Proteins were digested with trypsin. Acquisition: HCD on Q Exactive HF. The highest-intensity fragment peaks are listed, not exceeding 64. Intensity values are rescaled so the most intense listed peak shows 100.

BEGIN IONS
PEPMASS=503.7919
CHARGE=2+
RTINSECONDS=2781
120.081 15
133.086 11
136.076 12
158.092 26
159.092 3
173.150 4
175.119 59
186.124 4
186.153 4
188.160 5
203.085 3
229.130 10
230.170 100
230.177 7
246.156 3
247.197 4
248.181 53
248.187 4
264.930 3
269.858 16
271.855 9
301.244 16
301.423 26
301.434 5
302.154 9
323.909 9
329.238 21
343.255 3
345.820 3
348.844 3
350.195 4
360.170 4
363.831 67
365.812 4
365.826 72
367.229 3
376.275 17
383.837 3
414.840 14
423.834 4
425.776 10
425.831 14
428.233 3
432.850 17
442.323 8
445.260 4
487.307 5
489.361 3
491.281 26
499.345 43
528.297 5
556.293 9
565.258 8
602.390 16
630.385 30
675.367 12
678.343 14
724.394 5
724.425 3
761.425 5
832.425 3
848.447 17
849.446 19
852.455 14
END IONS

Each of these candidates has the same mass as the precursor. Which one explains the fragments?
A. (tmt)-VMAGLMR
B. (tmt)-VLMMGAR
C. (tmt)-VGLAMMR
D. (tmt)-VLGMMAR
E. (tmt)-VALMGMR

It is D, (tmt)-VLGMMAR.

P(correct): 0.99
Peak annotations:
158.09  y(1)-NH3
175.12  y(1)
229.13  y(2)-NH3
230.17  whole tag
246.16  y(2)
301.24  a(1)
302.15  int LGM
329.24  b(1)
360.17  y(3)-NH3
442.32  b(2)
499.35  b(3)
565.26  y(5)
602.39  a(4)
630.39  b(4)
678.34  y(6)
761.43  b(5)